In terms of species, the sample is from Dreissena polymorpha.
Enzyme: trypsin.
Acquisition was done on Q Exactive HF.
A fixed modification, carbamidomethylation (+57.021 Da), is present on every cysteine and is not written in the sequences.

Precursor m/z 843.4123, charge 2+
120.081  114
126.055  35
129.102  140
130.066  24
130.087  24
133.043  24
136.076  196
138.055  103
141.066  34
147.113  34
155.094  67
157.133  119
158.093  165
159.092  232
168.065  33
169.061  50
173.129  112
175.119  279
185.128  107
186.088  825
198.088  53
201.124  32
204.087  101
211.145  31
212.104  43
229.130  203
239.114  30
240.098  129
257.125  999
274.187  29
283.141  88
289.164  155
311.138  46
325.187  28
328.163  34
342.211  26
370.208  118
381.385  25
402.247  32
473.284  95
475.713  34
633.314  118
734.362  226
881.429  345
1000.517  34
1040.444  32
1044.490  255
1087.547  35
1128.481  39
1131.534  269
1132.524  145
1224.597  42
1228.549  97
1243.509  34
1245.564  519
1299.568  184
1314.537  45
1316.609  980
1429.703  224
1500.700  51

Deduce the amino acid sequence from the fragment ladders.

The precursor at m/z 843.4123 with charge 2+ has a neutral mass of 1684.810 Da.

From the C-terminus, the y series, with water plus one proton (19.018) as its origin:
y1 175.119: +156.101 = R
y2 289.164: +114.045 = N
y3 402.247: +113.083 = L/I
y4 473.284: +71.037 = A
y5 633.314: +160.030 = C(+57.02)
y6 734.362: +101.048 = T
y7 881.429: +147.067 = F
y8 1044.490: +163.061 = Y
y9 1131.534: +87.044 = S
y10 1245.564: +114.030 = N
y11 1316.609: +71.045 = A
y12 1429.703: +113.094 = L/I
The last y ion falls 256.11 short of MH+, which corresponds to perhaps Q + Q

From a start of one proton (1.007), the b ions read from the N-terminal end:
b2 186.088: +185.081 = a gap consistent with A + N, or G + Q
b3 257.125: +71.037 = A
b4 370.208: +113.083 = L/I

Combined: [185.081]ALANSYFTCALNR. These steps give only the mass of each gap. Read L as L or I.

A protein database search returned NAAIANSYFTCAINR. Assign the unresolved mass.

NA weighs 185.080, for the gap of 185.081.
Total: 1684.799 Da calculated, 1684.810 Da from the precursor.

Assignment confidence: very likely, 90%
Labelled peaks:
175.119,y1
289.164,y2
402.247,y3
473.284,y4
633.314,y5
734.362,y6
881.429,y7
1044.490,y8
1131.534,y9
1245.564,y10
1316.609,y11
1429.703,y12
186.088,b2
257.125,b3
370.208,b4
1228.549,y10-NH3
1299.568,y11-NH3
169.061,b2-NH3
239.114,b3-H2O
240.098,b3-NH3
158.093,a2
229.130,a3
342.211,a4
157.133,internal-AI-CO
185.128,internal-AI
311.138,internal-YF
120.081,immonium F
133.043,immonium C(cam)
136.076,immonium Y